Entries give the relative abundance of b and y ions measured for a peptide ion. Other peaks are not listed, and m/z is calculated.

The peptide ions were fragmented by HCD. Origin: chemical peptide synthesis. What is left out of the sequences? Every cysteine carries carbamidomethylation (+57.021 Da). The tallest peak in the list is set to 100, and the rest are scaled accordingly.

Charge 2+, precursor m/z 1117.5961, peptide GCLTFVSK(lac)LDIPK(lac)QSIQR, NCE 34
175.119 24 y1
303.178 7 y2
416.262 3 y3
503.294 13 y4
631.352 9 y5
831.468 3 y6
928.521 100 y7
1041.605 44 y8
1156.632 37 y9
1269.716 31 y10
1469.832 13 y11
1556.864 40 y12
1655.933 12 y13

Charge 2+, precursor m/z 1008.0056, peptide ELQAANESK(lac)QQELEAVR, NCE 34
175.119 77 y1
243.134 11 b2
274.187 19 y2
345.224 47 y3
371.193 32 b3
442.230 17 b4
474.267 42 y4
513.267 10 b5
587.351 42 y5
716.394 21 y6
844.452 32 y7
972.511 51 y8
1172.627 53 y9
1259.659 100 y10
1388.702 42 y11
1502.745 84 y12
1573.782 53 y13
1644.819 32 y14

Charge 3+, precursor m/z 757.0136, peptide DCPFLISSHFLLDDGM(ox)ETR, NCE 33
175.119 78 y1
276.167 49 y2
609.266 79 y5
675.311 27 y11^2
718.827 15 y12^2
724.293 53 y6
762.343 33 y13^2
818.885 60 y14^2
839.320 76 y7
875.427 67 y15^2
948.962 43 y16^2
952.404 83 y8
997.488 96 y17^2
1065.488 100 y9
1212.557 73 y10
1349.615 24 y11
1436.647 17 y12
1523.679 34 y13
1636.764 9 y14

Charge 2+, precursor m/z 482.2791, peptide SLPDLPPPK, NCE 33
147.113 16 y1
201.123 29 b2
244.166 20 y2
298.176 3 b3
341.218 41 y3
382.221 77 y7^2
438.271 100 y4
551.355 28 y5
623.340 16 b6
666.382 24 y6
720.393 19 b7
763.435 46 y7

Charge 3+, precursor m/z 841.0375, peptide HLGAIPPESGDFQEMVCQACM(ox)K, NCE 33
147.113 49 y1
251.150 38 b2
294.148 25 y2
379.209 38 b4
492.293 100 b5
815.441 12 b8
1074.521 22 b11
1114.482 83 b20^2
1221.590 26 b12
1478.691 28 b14

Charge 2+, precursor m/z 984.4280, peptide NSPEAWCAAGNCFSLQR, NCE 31
175.119 44 y1
202.082 12 b2
299.135 20 b3
303.178 19 y2
416.262 8 y3
428.178 17 b4
491.232 1 y8^2
499.215 14 b5
503.294 27 y4
650.362 14 y5
685.294 10 b6
735.324 6 y12^2
810.393 14 y6
845.325 4 b7
883.891 20 y15^2
916.362 4 b8
924.436 16 y7
981.457 100 y8
987.399 1 b9
1052.494 53 y9
1123.531 66 y10
1158.463 2 b11
1283.562 97 y11
1318.494 1 b12
1469.641 54 y12
1540.678 19 y13
1669.721 6 y14
1766.774 6 y15
1793.737 1 b16

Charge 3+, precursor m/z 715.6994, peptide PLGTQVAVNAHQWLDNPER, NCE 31
175.119 100 y1
211.144 81 b2
268.166 38 b3
304.162 19 y2
369.213 22 b4
372.188 3 y6^2
497.272 22 b5
515.257 72 y4
529.257 12 y8^2
596.340 4 b6
597.786 8 y9^2
608.825 50 b12^2
630.284 22 y5
633.305 23 y10^2
667.377 3 b7
743.368 19 y6
775.379 19 y13^2
880.489 3 b9
929.448 74 y7
951.526 7 b10
967.977 59 y17^2
1024.519 2 y18^2
1057.506 47 y8
1216.643 13 b12
1265.602 3 y10
1379.645 41 y11
1549.751 21 y13

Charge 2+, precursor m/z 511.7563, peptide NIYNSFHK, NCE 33
147.113 15 y1
228.134 21 b2
284.172 25 y2
391.198 5 b3
398.193 3 y6^2
431.240 5 y3
454.735 4 y7^2
518.272 10 y4
632.315 19 y5
795.378 100 y6
908.462 11 y7

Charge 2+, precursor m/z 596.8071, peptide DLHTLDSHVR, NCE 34
175.119 49 y1
229.118 1 b2
274.187 3 y2
348.172 15 b6^2
366.177 37 b3
411.246 3 y3
467.225 14 b4
482.752 47 y8^2
498.278 41 y4
539.294 7 y9^2
580.309 2 b5
613.305 28 y5
695.336 5 b6
726.389 47 y6
827.437 100 y7
919.427 2 b8
964.496 14 y8
1018.495 3 b9

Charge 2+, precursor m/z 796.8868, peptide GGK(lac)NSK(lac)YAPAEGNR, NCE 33
115.050 1 b2
175.119 19 y1
289.162 3 y2
315.166 42 b3
346.183 24 y3
429.209 8 b4
475.226 8 y4
516.241 8 b5
546.263 6 y5
643.316 100 y6
714.353 62 y7
716.357 4 b6
877.416 81 y8
950.458 2 b8
1077.532 25 y9
1164.564 35 y10
1278.607 31 y11

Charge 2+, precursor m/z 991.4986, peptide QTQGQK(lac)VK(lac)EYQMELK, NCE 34
147.113 37 y1
230.114 27 b2
260.197 48 y2
358.172 16 b3
389.239 18 y3
415.194 31 b4
520.280 47 y4
543.252 10 b5
648.339 29 y5
743.368 10 b6
811.402 55 y6
940.444 67 y7
1140.561 100 y8
1239.629 61 y9
1439.745 35 y10
1624.825 13 y12